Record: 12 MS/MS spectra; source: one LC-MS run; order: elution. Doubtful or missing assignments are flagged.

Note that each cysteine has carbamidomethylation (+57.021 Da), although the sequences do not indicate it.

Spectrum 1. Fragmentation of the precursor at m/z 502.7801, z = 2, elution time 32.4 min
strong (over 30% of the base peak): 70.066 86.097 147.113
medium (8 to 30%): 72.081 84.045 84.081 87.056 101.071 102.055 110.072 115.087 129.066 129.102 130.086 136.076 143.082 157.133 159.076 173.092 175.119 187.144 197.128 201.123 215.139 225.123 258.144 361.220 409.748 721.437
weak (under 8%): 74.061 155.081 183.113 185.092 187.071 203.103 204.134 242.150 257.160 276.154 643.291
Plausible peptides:
1. DAPPHVLQK: 90%
Calculated mass: 1003.5451 Da | Taxon: Caenorhabditis elegans | Residues the ladder does not order: D1-A2, P4-Q8
What each peak is: 70.066 -> immonium P, 72.081 -> immonium V, 84.045 -> immonium Q-NH3, 84.081 -> immonium K-NH3, 86.097 -> immonium L/I, 101.071 -> immonium Q, 110.072 -> immonium H, 129.102 -> y1-H2O, 130.086 -> y1-NH3, 147.113 -> y1, 159.076 -> a2, 187.071 -> b2, 242.150 -> int(LQ), 257.160 -> y2-H2O, 258.144 -> y2-NH3, 361.220 -> y6 2+, 409.748 -> y7 2+, 721.437 -> y6

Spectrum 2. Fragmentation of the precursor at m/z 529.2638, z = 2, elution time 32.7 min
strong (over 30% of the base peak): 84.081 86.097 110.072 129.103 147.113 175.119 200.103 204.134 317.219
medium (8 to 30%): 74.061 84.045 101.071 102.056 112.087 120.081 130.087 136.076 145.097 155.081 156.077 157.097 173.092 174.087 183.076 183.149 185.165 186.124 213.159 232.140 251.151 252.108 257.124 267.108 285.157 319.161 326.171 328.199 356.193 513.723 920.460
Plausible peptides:
1. HNDLQQFR: 60%
2. HIVSSSQDGK: 15%
3. none of these: 25%
What each peak is under the best match: 84.045 -> immonium Q-NH3, 86.097 -> immonium L/I, 101.071 -> immonium Q, 110.072 -> immonium H, 112.087 -> immonium R-NH3, 120.081 -> immonium F, 175.119 -> y1, 252.108 -> b2, 920.460 -> y7

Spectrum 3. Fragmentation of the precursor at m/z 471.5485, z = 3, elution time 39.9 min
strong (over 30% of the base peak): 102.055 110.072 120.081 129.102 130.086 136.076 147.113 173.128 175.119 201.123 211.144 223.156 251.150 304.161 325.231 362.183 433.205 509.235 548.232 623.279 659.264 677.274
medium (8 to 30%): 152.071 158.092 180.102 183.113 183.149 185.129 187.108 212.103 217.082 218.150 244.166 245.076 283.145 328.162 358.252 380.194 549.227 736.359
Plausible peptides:
1. HLEENLEDEER: 99%
Calculated mass: 1411.6216 Da | Taxon: Caenorhabditis elegans | Residues the ladder does not order: H1-L2
What each peak is: 102.055 -> immonium E, 110.072 -> immonium H, 158.092 -> y1-NH3, 175.119 -> y1, 217.082 -> int(ED-CO), 223.156 -> a2, 245.076 -> int(ED), 251.150 -> b2, 304.161 -> y2, 362.183 -> b3-H2O, 380.194 -> b3, 433.205 -> y3, 509.235 -> b4, 548.232 -> y4, 623.279 -> b5, 659.264 -> y5-H2O, 677.274 -> y5, 736.359 -> b6

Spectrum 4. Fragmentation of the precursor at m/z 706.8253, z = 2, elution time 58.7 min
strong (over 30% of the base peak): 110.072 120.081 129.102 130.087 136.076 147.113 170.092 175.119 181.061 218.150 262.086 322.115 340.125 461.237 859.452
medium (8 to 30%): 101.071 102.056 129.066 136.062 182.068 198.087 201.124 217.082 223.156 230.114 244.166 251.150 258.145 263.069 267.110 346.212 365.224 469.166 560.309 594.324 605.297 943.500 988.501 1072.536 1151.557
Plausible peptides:
1. NM[+15.9949]YEGELVDAQK: 99%
Calculated mass: 1411.6289 Da | Taxon: Caenorhabditis elegans | Residues the ladder does not order: N1-M2, G5-L7, A10-Q11
What each peak is: 101.071 -> immonium Q, 102.056 -> immonium E, 129.102 -> y1-H2O, 130.087 -> y1-NH3, 136.076 -> immonium Y, 147.113 -> y1, 198.087 -> b2-CH4SO, 258.145 -> y2-NH3, 262.086 -> b2, 346.212 -> y3, 461.237 -> y4, 560.309 -> y5, 859.452 -> y8, 988.501 -> y9, 1151.557 -> y10

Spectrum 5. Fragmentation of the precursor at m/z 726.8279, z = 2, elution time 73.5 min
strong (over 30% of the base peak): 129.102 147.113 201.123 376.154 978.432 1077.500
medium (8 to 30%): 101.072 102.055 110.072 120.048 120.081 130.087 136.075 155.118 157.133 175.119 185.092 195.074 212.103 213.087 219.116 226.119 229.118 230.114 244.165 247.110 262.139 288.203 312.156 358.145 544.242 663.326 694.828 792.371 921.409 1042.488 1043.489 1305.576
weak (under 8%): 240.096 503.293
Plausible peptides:
1. DLM[+15.9949]VGEECSQLR: 99%
Calculated mass: 1451.6385 Da | Taxon: Caenorhabditis elegans | Residues the ladder does not order: D1-L2, S9-Q10
What each peak is: 101.072 -> immonium Q, 102.055 -> immonium E, 175.119 -> y1, 201.123 -> a2, 219.116 -> int(M[+15.9949]V-CO), 229.118 -> b2, 247.110 -> int(M[+15.9949]V), 288.203 -> y2, 312.156 -> b3-CH4SO, 358.145 -> b3-H2O, 376.154 -> b3, 503.293 -> y4, 663.326 -> y5, 694.828 -> prec-CH4SO 2+, 792.371 -> y6, 921.409 -> y7, 978.432 -> y8, 1077.500 -> y9

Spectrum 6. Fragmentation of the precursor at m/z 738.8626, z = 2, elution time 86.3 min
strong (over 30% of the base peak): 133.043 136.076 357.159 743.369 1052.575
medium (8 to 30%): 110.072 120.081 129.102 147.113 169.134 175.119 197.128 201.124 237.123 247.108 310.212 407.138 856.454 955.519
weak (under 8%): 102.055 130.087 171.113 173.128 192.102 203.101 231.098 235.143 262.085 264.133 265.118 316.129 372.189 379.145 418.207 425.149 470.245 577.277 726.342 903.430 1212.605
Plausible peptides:
1. YTCPVIPVENER: 99%
Calculated mass: 1475.7079 Da | Taxon: Caenorhabditis elegans | Residues the ladder does not order: Y1-T2, P7-E9, N10-E11
What each peak is: 102.055 -> immonium E, 133.043 -> immonium C(cam), 136.076 -> immonium Y, 169.134 -> int(PV-CO), 175.119 -> y1, 197.128 -> int(PV), 237.123 -> a2, 247.108 -> b2-H2O, 262.085 -> int(TC), 265.118 -> b2, 310.212 -> int(PVI), 357.159 -> int(CPV), 372.189 -> y6 2+, 407.138 -> b3-H2O, 418.207 -> y3, 425.149 -> b3, 470.245 -> int(CPVI), 726.342 -> y6-NH3, 743.369 -> y6, 856.454 -> y7, 955.519 -> y8, 1052.575 -> y9, 1212.605 -> y10

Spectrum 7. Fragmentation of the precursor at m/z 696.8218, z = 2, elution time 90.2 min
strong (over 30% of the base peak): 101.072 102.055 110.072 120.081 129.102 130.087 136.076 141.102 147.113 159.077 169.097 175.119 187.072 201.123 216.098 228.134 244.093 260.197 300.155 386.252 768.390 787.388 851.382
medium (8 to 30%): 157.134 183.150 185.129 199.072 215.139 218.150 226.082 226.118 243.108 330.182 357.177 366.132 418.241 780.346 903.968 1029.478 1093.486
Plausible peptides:
1. DALNQAM[+15.9949]DEEIK: 99%
Calculated mass: 1391.6239 Da | Taxon: Caenorhabditis elegans | Residues the ladder does not order: D1-A2, N4-Q5, M7-E10
What each peak is: 101.072 -> immonium Q, 102.055 -> immonium E, 129.102 -> y1-H2O, 130.087 -> y1-NH3, 147.113 -> y1, 159.077 -> a2, 187.072 -> b2, 260.197 -> y2, 300.155 -> b3, 780.346 -> y6, 787.388 -> y7-CH4SO, 851.382 -> y7, 1093.486 -> y9

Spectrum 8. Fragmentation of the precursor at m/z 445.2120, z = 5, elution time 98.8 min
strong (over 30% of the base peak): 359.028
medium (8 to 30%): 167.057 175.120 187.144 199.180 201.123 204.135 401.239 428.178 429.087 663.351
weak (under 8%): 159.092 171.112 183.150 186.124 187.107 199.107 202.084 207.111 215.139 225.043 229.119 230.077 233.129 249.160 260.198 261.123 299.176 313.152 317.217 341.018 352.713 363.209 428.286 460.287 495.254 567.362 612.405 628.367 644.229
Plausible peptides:
1. NDSFDEHFDLSNPHHLIGK: 90%
Calculated mass: 2221.0188 Da | Taxon: Caenorhabditis elegans | Residues the ladder does not order: N1-D2, S3-N12, H15-L16, G18-K19
What each peak is: 186.124 -> y2-H2O, 187.107 -> y2-NH3, 202.084 -> a2, 204.135 -> y2, 230.077 -> b2, 317.217 -> y3, 352.713 -> y6 2+, 401.239 -> y7 2+, 567.362 -> y5

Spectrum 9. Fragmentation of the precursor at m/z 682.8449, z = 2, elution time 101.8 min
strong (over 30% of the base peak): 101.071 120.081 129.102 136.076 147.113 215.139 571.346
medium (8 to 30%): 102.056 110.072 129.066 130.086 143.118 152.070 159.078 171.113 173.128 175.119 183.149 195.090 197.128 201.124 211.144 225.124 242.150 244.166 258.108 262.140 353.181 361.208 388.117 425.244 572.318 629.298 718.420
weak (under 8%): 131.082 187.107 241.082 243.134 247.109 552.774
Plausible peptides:
1. EIQEM[+15.9949]FPIVDK: 99%
Calculated mass: 1363.6694 Da | Taxon: Caenorhabditis elegans | Residues the ladder does not order: E1-I2, Q3-M5, P7-I8
What each peak is: 101.071 -> immonium Q, 102.056 -> a1, 120.081 -> immonium F, 129.102 -> y1-H2O, 130.086 -> y1-NH3, 147.113 -> y1, 215.139 -> a2, 225.124 -> b2-H2O, 243.134 -> b2, 262.140 -> y2, 353.181 -> b3-H2O, 361.208 -> y3, 552.774 -> y9-H2O 2+, 571.346 -> y5, 718.420 -> y6

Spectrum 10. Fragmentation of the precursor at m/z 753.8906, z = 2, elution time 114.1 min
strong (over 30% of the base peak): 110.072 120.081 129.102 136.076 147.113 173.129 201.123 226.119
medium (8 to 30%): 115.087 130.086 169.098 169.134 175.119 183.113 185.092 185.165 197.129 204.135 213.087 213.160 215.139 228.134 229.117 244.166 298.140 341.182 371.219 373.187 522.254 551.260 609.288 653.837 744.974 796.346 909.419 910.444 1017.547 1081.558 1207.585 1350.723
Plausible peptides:
1. LSPQFYNILM[+15.9949]HK: 90%
Calculated mass: 1505.7701 Da | Taxon: Caenorhabditis elegans | Residues the ladder does not order: L1-S2, P3-Q4, F5-H11
What each peak is: 110.072 -> immonium H, 120.081 -> immonium F, 129.102 -> y1-H2O, 130.086 -> y1-NH3, 136.076 -> immonium Y, 147.113 -> y1, 173.129 -> a2, 183.113 -> b2-H2O, 185.092 -> int(SP), 201.123 -> b2, 226.119 -> int(PQ), 228.134 -> int(NI), 373.187 -> int(PQF), 653.837 -> y10 2+, 1017.547 -> y8-CH4SO, 1081.558 -> y8

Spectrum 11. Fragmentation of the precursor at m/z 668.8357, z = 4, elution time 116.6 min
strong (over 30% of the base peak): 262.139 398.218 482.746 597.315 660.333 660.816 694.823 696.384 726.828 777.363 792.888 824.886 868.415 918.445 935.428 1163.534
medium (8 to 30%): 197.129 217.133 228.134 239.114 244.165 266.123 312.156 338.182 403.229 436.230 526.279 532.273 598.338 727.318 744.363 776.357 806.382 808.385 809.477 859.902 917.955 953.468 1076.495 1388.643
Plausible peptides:
1. FLHQAVLNTPVDTEIRM[+15.9949]NWEDK: 90%
Calculated mass: 2671.3064 Da | Taxon: Caenorhabditis elegans | Residues the ladder does not order: F1-H3, N8-T9, D12-E20, D21-K22
What each peak is: 262.139 -> y2, 312.156 -> int(PVD), 398.218 -> b3, 436.230 -> int(HQAV), 526.279 -> b4, 597.315 -> b5, 694.823 -> y11-CH4SO 2+, 696.384 -> b6, 726.828 -> y11 2+, 744.363 -> y12-CH4SO 2+, 776.357 -> y12 2+, 792.888 -> y13-CH4SO 2+, 809.477 -> b7, 824.886 -> y13 2+, 1388.643 -> y11-CH4SO

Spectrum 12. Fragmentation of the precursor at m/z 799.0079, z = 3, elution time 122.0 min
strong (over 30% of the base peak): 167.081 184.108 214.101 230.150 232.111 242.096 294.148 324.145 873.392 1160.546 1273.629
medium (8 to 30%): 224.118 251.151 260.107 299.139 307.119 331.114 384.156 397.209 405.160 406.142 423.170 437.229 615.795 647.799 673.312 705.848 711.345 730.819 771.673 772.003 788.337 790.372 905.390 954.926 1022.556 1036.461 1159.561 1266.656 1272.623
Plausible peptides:
1. QMYYGIDDDGRYFFSNEM[+15.9949]K: 90%
Calculated mass: 2393.9933 Da | Taxon: Caenorhabditis elegans | Residues the ladder does not order: Q1-M2, G5-D9, G10-E17, M18-K19
What each peak is: 230.150 -> y2-CH4SO, 232.111 -> a2, 242.096 -> b2-H2O, 260.107 -> b2, 294.148 -> y2, 384.156 -> int(YYG), 405.160 -> b3-H2O, 406.142 -> b3-NH3, 423.170 -> b3, 615.795 -> y10-CH4SO 2+, 647.799 -> y10 2+, 873.392 -> y15-CH4SO 2+, 905.390 -> y15 2+
Likely also present: WHLGEYVWQSYK, charge 2, m/z 798.39; its peaks: 324.145 -> b2, 397.209 -> y3, 437.229 -> b3, 711.345 -> y5, 1272.623 -> y10

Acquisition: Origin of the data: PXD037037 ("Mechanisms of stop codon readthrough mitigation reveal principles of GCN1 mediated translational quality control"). Species listed for the study: Caenorhabditis elegans and Homo sapiens. Digestion was done with trypsin. Fragment spectra were generated by HCD and measured on Q Exactive HF.